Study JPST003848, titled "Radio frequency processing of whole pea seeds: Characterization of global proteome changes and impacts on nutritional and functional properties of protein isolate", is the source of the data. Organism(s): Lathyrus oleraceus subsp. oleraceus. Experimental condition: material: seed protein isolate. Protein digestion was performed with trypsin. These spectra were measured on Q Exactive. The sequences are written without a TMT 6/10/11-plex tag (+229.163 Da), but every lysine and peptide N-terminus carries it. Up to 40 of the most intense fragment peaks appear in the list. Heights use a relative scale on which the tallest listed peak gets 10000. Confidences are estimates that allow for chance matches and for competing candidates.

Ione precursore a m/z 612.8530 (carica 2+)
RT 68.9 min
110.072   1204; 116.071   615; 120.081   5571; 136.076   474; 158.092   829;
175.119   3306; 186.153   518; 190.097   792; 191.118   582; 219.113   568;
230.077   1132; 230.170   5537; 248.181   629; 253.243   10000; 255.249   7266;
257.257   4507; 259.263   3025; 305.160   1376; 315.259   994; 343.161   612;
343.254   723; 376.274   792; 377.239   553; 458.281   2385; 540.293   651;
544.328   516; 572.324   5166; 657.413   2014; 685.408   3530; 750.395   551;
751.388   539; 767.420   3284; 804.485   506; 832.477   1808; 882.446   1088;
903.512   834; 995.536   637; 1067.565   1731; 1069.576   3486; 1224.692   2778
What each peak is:
* 175.119 = y1 +R
* 540.293 = y4 +FAF
* 767.420 = y6 +NI
* 882.446 = y7 +D
* 343.254 = b1 +I
* 458.281 = b2 +D
* 572.324 = b3 +N
* 685.408 = b4 +I
* 832.477 = b5 +F
* 903.512 = b6 +A
* 158.092 = y1-NH3
* 305.160 = y2-NH3
* 750.395 = y6-NH3
* 315.259 = a1
* 544.328 = a3
* 657.413 = a4
* 804.485 = a5
* 1224.692 = parent
* 343.161 = int DNI
* 120.081 = F immonium
* 230.170 = whole tag
Proposed sequence: IDNIFAFR
Confidence: firm
Mods: only the fixed ones; Elemental formula: C55[13C]4H90N13[15N]O14; Precursor error: +4.0 ppm; Share of listed intensity explained: 53%; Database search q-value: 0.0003; Measured neutral mass: 1223.691 Da; Order not fixed by the main ion series: none